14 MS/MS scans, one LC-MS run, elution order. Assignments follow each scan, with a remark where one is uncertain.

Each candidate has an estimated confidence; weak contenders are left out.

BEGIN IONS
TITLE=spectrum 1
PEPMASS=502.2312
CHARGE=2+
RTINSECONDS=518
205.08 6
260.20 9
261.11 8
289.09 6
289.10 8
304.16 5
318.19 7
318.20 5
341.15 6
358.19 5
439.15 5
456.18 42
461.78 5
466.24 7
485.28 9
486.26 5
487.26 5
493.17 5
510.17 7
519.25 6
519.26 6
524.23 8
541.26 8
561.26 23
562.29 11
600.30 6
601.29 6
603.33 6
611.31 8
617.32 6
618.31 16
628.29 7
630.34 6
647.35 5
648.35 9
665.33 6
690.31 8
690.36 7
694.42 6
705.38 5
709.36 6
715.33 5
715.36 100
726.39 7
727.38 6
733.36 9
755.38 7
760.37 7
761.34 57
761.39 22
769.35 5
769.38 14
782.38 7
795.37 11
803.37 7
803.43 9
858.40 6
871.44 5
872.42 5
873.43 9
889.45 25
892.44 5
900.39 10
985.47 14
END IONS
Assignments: 260.20 [y2 +LK] | 618.31 [y5 +DQD] | 715.36 [y6 +P] | 358.19 [y6++] | 289.09 [b2 +NC[Propionamide]] | 485.28 [y4-H2O] | 486.26 [y4-NH3] | 600.30 [y5-H2O] | 601.29 [y5-NH3] | 261.11 [a2] | 456.18 [int PDQD]
Proposed sequence: NC[Propionamide]PDQDLK
Confidence in the match: fair, 70%
Neutral mass: 1002.448 Da

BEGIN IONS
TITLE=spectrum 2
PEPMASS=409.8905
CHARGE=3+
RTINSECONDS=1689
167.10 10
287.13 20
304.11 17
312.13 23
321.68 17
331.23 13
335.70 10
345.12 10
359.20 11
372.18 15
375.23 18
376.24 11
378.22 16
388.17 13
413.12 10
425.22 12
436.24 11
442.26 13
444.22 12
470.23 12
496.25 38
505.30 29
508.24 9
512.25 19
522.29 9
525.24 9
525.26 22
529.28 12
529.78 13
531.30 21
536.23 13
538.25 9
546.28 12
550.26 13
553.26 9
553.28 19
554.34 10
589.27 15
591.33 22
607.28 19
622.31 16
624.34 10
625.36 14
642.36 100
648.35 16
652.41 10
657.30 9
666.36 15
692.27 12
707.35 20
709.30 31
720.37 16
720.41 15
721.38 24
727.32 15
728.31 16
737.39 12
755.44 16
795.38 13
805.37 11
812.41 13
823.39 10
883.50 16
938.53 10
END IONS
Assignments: 331.23 [y3 +IAK] | 505.30 [y5 +SS] | 642.36 [y6 +H] | 321.68 [y6++] | 755.44 [y7 +I] | 378.22 [y7++] | 883.50 [y9 +GA] | 442.26 [y9++] | 529.28 [y10++ +C[Propionamide]] | 624.34 [y6-H2O] | 312.13 [int HSS] | 425.22 [int IHSS] | 529.78 [y10++ isotope]
Proposed sequence: GLC[Propionamide]GAIHSSIAK
Confidence in the match: firm, 99%
Chemical formula: C52H90N16O16S
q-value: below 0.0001
Neutral mass: 1226.650 Da
Order not shown by the fragments: G1-L2, G4-A5, I10-K12

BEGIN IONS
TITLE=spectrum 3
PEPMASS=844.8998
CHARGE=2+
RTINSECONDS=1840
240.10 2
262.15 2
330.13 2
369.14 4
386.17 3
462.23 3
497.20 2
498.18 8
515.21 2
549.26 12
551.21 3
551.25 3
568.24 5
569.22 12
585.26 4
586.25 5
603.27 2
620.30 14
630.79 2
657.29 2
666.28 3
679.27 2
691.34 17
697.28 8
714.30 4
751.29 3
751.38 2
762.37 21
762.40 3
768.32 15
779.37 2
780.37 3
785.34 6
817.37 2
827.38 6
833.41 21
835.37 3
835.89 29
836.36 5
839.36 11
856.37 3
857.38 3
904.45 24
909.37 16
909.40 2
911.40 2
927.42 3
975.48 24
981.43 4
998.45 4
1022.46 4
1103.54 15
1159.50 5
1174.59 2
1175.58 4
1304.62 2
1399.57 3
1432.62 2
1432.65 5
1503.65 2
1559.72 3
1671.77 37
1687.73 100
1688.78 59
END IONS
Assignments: 262.15 [y2 +SR] | 462.23 [y4 +AE] | 549.26 [y5 +S] | 620.30 [y6 +A] | 691.34 [y7 +A] | 762.37 [y8 +A] | 833.41 [y9 +A] | 904.45 [y10 +A] | 975.48 [y11 +A] | 1103.54 [y12 +Q] | 1174.59 [y13 +A] | 1432.65 [y15 +EE] | 386.17 [b3 +QQE] | 515.21 [b4 +E] | 586.25 [b5 +A] | 714.30 [b6 +Q] | 785.34 [b7 +A] | 856.37 [b8 +A] | 927.42 [b9 +A] | 998.45 [b10 +A] | 603.27 [y6-NH3] | 240.10 [b2-NH3] | 369.14 [b3-NH3] | 497.20 [b4-H2O] | 498.18 [b4-NH3] | 568.24 [b5-H2O] | 569.22 [b5-NH3] | 697.28 [b6-NH3] | 768.32 [b7-NH3] | 839.36 [b8-NH3] | 909.40 [b9-H2O] | 981.43 [b10-NH3] | 835.89 [precursor-H2O++] | 1688.78 [precursor]
Proposed sequence: QQEEAQAAAAAASAESR
Confidence in the match: firm, 99%
Chemical formula: C66H109N23O29
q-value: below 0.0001
Neutral mass: 1687.785 Da
Order not shown by the fragments: A14-E15, S16-R17

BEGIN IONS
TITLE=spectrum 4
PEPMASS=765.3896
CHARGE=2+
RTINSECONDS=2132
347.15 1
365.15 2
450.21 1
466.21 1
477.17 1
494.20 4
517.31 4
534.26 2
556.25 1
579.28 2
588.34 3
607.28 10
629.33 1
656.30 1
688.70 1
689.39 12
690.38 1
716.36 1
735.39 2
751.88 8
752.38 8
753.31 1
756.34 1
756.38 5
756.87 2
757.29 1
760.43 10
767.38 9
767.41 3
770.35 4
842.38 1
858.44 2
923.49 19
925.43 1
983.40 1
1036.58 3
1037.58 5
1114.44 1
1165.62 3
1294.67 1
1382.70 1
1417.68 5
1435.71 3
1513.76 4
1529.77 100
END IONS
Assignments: 760.43 [y7] | 923.49 [y8 +Y] | 1382.70 [y12] | 607.28 [b5] | 770.35 [b6 +Y] | 756.38 [precursor-H2O++] | 756.87 [precursor-NH3++] | 1529.77 [precursor]
Proposed sequence: FSRTDYVASSIQR
Confidence in the match: good, 90%
Chemical formula: C66H104N20O22
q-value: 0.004
Neutral mass: 1528.765 Da
Order not shown by the fragments: S2-D5, V7-R13

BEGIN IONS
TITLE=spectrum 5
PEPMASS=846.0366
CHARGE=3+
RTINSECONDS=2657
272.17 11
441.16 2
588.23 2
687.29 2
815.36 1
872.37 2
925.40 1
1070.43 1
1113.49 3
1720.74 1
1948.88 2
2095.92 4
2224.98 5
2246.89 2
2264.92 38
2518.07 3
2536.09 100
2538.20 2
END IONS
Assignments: 272.17 [y2 +PR] | 815.36 [y7] | 872.37 [y8 +G] | 925.40 [y17++] | 1948.88 [y18 +V] | 2095.92 [y19 +F] | 2224.98 [y20 +E] | 441.16 [b3 +C[Propionamide]HE] | 588.23 [b4 +F] | 687.29 [b5 +V] | 2264.92 [b20] | 2246.89 [b20-H2O] | 2536.09 [precursor]
Proposed sequence: C[Propionamide]HEFVTFSC[Propionamide]PGADKGPDTDDPR
Confidence in the match: good, 90%
Chemical formula: C107H158N30O38S2
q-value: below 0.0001
Neutral mass: 2535.088 Da
Order not shown by the fragments: C1-H2, T6-K14, P16-D20, P21-R22

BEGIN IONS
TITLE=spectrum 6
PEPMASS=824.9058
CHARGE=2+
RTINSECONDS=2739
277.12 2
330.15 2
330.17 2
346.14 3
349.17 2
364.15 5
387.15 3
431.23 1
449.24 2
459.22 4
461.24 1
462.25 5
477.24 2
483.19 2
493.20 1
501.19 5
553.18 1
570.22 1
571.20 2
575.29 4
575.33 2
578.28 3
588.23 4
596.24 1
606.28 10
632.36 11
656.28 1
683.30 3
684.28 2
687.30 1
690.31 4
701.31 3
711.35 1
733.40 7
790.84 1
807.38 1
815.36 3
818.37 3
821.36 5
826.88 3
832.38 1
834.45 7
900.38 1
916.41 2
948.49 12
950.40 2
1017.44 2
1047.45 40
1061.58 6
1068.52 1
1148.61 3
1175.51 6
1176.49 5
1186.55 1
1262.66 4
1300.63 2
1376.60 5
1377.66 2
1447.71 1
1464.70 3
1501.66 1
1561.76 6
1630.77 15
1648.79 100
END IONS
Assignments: 349.17 [y2 +C[Propionamide]R] | 462.25 [y3 +I] | 575.33 [y4 +I] | 632.36 [y5 +G] | 733.40 [y6 +T] | 834.45 [y7 +T] | 948.49 [y8 +N] | 1061.58 [y9 +L] | 1148.61 [y10 +S] | 1262.66 [y11 +N] | 1377.66 [y12 +D] | 1464.70 [y13 +S] | 1561.76 [y14 +P] | 387.15 [b4] | 501.19 [b5 +N] | 588.23 [b6 +S] | 701.31 [b7 +L] | 815.36 [b8 +N] | 916.41 [b9 +T] | 1017.44 [b10 +T] | 1300.63 [b13 +GII] | 483.19 [b5-H2O] | 570.22 [b6-H2O] | 571.20 [b6-NH3] | 683.30 [b7-H2O] | 684.28 [b7-NH3] | 1648.79 [precursor]
Proposed sequence: SPSDNSLNTTGIIC[Propionamide]R
Confidence in the match: firm, 99%
Chemical formula: C66H113N21O26S
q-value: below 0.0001
Neutral mass: 1647.797 Da
Order not shown by the fragments: C14-R15

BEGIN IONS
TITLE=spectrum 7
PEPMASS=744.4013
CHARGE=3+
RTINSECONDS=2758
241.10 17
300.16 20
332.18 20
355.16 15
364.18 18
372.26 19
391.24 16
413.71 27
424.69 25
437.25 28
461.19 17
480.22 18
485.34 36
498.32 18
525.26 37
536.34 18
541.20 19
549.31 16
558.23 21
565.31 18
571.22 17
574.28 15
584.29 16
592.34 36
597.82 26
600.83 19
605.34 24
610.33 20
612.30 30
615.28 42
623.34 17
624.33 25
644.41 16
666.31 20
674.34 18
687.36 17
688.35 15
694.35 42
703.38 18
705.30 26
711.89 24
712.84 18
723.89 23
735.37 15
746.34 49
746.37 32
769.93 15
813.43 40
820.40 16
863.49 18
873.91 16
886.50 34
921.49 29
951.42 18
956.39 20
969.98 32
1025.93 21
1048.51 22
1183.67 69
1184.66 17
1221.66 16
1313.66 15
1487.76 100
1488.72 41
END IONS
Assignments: 372.26 [y3 +KPK] | 485.34 [y4 +L] | 886.50 [y8] | 1183.67 [y11 +PSL] | 592.34 [y11++] | 437.25 [b4] | 565.31 [b5 +Q] | 694.35 [b6 +E] | 1048.51 [b9 +PQE] | 873.91 [b16++] | 711.89 [y13-H2O++] | 355.16 [int QEP] | 612.30 [int PSLQDA]
Proposed sequence: SIHVQEPQEPSLQDASLKPK
Confidence in the match: good, 90%
Chemical formula: C97H159N27O33
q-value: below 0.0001
Neutral mass: 2230.182 Da
Order not shown by the fragments: S1-V4, P7-E9, P10-L12, Q13-S16, K18-K20

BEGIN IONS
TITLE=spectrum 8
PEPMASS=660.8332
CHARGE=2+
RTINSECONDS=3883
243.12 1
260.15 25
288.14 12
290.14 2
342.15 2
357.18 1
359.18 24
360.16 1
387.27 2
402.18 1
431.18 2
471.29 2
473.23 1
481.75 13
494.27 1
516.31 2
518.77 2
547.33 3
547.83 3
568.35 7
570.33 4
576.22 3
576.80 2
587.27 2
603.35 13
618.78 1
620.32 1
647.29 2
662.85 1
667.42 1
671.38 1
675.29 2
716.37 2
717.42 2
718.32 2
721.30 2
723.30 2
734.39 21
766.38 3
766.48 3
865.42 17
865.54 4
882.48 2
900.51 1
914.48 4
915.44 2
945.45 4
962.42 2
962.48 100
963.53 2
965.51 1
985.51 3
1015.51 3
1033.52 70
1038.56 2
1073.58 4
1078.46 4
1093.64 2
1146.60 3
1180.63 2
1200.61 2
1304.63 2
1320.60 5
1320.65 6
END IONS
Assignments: 387.27 [y3 +VIR] | 516.31 [y4 +E] | 603.35 [y5 +S] | 734.39 [y6 +M] | 865.42 [y7 +M] | 962.48 [y8 +P] | 481.75 [y8++] | 1033.52 [y9 +A] | 1146.60 [y10 +L] | 288.14 [b2 +C[Propionamide]L] | 359.18 [b3 +A] | 587.27 [b5 +PM] | 718.32 [b6 +M] | 716.37 [y6-H2O] | 945.45 [y8-NH3] | 473.23 [y8-NH3++] | 1015.51 [y9-H2O] | 260.15 [a2] | 1320.65 [precursor] | 431.18 [int APMM] | 576.22 [int PMMSE] | 675.29 [int PMMSEV]
Proposed sequence: C[Propionamide]LAPMMSEVIR
Confidence in the match: firm, 99%
Chemical formula: C55H97N15O16S3
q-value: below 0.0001
Neutral mass: 1319.652 Da
Order not shown by the fragments: V9-R11

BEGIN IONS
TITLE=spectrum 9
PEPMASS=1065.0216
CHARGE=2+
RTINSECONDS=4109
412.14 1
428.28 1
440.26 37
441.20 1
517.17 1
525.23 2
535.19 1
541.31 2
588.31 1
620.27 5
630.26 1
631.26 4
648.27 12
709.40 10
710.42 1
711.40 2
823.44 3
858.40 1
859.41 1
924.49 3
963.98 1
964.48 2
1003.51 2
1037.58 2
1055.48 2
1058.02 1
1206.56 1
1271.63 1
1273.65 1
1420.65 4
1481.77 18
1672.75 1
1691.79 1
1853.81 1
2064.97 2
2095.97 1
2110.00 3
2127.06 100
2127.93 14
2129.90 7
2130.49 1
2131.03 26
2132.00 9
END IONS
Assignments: 440.26 [y4] | 541.31 [y5 +T] | 709.40 [y7 +PA] | 823.44 [y8 +N] | 924.49 [y9 +T] | 1037.58 [y10 +L] | 1271.63 [y12 +SM[Oxidation]] | 1481.77 [y14 +PL] | 963.98 [y18++] | 535.19 [b5] | 648.27 [b6 +L] | 858.40 [b8 +PL] | 1420.65 [b13] | 517.17 [b5-H2O] | 630.26 [b6-H2O] | 1672.75 [b16-NH3] | 620.27 [a6] | 964.48 [y18++ isotope]
Proposed sequence: SDC[Propionamide]TGLPLSM[Oxidation]LTNPATPPAR
Confidence in the match: firm, 99%
Chemical formula: C89H149N25O31S2
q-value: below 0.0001
Neutral mass: 2128.029 Da
Order not shown by the fragments: S1-D2, C3-G5, P7-L8, S9-M10, P14-A15, P17-R20

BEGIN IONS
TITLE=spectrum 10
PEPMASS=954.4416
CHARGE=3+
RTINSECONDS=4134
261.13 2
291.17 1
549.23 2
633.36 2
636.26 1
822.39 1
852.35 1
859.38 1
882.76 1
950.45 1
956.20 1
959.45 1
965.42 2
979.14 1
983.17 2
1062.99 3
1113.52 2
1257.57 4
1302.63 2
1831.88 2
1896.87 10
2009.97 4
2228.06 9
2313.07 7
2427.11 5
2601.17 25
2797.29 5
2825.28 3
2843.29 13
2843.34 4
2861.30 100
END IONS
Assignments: 291.17 [y3 +SGK] | 633.36 [y6 +KDV] | 1896.87 [y16] | 2009.97 [y17 +L] | 1062.99 [y18++ +D] | 1113.52 [y19++ +T] | 2313.07 [y20 +S] | 2427.11 [y21 +N] | 1257.57 [y22++ +S] | 2601.17 [y23 +S] | 549.23 [b5] | 636.26 [b6 +S] | 852.35 [b8 +TD] | 965.42 [b9 +L] | 2861.30 [precursor]
Proposed sequence: LM[Oxidation]SSNSTDLPLNIEC[Propionamide]FM[Oxidation]NDKDVSGK
Confidence in the match: good, 90%
Chemical formula: C118H193N31O45S3
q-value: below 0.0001
Neutral mass: 2860.303 Da
Order not shown by the fragments: L1-M2, P10-D19, K20-V22, S23-K25

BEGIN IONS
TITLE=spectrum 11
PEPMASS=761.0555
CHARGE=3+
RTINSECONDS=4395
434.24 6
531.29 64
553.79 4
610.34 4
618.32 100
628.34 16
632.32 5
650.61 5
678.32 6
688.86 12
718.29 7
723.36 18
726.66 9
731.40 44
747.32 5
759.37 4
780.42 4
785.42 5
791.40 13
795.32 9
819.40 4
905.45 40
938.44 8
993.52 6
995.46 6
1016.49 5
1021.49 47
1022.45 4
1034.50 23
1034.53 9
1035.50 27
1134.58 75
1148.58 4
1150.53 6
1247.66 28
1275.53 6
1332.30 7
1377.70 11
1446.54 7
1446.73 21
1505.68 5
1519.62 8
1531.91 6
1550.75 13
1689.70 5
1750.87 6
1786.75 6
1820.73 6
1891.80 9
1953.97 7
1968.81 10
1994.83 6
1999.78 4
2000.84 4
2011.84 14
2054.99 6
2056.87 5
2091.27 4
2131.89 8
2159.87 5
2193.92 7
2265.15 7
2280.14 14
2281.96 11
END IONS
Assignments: 434.24 [y4] | 531.29 [y5 +P] | 618.32 [y6 +S] | 731.40 [y7 +L] | 905.45 [y8 +C[Propionamide]] | 1034.50 [y9 +E] | 2054.99 [y18] | 723.36 [y19+++ +I] | 1021.49 [b9] | 1134.58 [b10 +L] | 1247.66 [b11 +L] | 688.86 [b12++ +E] | 1550.75 [b13 +C[Propionamide]] | 1750.87 [b15 +LS] | 1016.49 [y9-H2O] | 1035.50 [y9 isotope]
Proposed sequence: IIGVHQEDELLEC[Propionamide]LSPATSR
Confidence in the match: good, 90%
Chemical formula: C97H161N27O34S
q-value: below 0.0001
Neutral mass: 2280.145 Da
Order not shown by the fragments: G3-E9, A17-R20

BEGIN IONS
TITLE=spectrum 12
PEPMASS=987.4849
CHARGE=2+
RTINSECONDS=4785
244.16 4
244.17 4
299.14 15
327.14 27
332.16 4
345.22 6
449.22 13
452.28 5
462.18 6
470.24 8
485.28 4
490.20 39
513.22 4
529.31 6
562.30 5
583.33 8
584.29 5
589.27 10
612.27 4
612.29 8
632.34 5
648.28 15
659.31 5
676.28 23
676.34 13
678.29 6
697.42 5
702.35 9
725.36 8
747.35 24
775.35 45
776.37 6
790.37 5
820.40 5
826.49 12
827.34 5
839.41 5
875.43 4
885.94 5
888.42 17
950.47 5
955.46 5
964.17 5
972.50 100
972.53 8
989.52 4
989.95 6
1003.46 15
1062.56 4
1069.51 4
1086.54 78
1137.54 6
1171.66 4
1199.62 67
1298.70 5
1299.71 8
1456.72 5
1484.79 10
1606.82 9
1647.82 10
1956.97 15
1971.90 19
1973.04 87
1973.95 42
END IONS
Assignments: 244.16 [y2 +PK] | 345.22 [y3 +T] | 972.50 [y10] | 1086.54 [y11 +N] | 1199.62 [y12 +I] | 1298.70 [y13 +V] | 1484.79 [y14 +W] | 1647.82 [y15 +Y] | 327.14 [b2 +YY] | 490.20 [b3 +Y] | 676.28 [b4 +W] | 775.35 [b5 +V] | 888.42 [b6 +I] | 955.46 [y10-NH3] | 1069.51 [y11-NH3] | 299.14 [a2] | 747.35 [a5] | 449.22 [int YWV] | 513.22 [int YYW] | 612.29 [int YYWV]
Proposed sequence: YYYWVINPADSSGITPK
Confidence in the match: firm, 99%
Chemical formula: C94H132N20O27
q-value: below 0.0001
Neutral mass: 1972.955 Da
Order not shown by the fragments: P8-I14, P16-K17

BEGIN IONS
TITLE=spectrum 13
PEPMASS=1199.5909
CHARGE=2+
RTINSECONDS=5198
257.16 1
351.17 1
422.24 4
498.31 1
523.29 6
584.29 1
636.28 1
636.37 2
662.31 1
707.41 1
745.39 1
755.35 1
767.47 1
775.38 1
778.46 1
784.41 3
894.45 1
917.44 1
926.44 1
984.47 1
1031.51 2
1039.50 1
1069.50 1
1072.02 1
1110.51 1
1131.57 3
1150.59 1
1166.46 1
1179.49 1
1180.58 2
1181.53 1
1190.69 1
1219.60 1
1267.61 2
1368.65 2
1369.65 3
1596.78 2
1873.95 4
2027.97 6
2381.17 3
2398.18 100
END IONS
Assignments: 422.24 [y3 +FQK] | 523.29 [y4 +T] | 636.37 [y5 +I] | 707.41 [y6 +A] | 1180.58 [y11] | 1267.61 [y12 +S] | 1368.65 [y13 +T] | 1596.78 [y15 +DI] | 2027.97 [y19] | 917.44 [b9] | 1131.57 [b11 +IT] | 584.29 [b6-H2O] | 784.41 [b8-H2O] | 2398.18 [precursor] | 1369.65 [y13 isotope]
Proposed sequence: GSLLGC[Propionamide]SIDITSAADSEAITFQK
Confidence in the match: good, 90%
Chemical formula: C102H168N26O38S
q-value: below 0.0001
Neutral mass: 2397.167 Da
Order not shown by the fragments: G1-L4, G5-I8, A13-E17, F21-K23

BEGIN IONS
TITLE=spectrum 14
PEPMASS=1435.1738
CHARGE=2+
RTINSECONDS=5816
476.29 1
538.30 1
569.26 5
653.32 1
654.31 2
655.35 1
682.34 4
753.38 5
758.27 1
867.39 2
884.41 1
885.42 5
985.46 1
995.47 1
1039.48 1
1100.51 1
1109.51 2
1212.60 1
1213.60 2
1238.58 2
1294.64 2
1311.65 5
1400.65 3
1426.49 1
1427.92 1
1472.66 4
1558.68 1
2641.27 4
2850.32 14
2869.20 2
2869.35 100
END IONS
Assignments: 653.32 [y5] | 995.47 [y8 +NDI] | 1109.51 [y9 +N] | 1400.65 [y11 +YQ] | 1558.68 [y13 +SA] | 569.26 [b5] | 682.34 [b6 +L] | 753.38 [b7 +A] | 884.41 [b8 +M] | 985.46 [b9 +T] | 1212.60 [b11 +NL] | 1311.65 [b12 +V] | 867.39 [b8-NH3] | 1294.64 [b12-NH3] | 2869.35 [precursor]
Proposed sequence: NDPEILAMTNLVSAYQNNDITEFEK
Confidence in the match: good, 90%
Chemical formula: C124H193N31O45S
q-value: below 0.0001
Neutral mass: 2868.333 Da
Order not shown by the fragments: N1-I5, N10-L11, S13-A14, Y15-Q16, N18-I20, T21-K25

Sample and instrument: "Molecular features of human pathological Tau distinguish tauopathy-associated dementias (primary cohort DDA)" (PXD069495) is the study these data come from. Sample: Homo sapiens. The sample: material: cerebral cortex; clinical group: chronic traumatic encephalopathy; extract: sarkosyl-insoluble fraction. Protease for the digest: trypsin. Spectra from timsTOF Pro.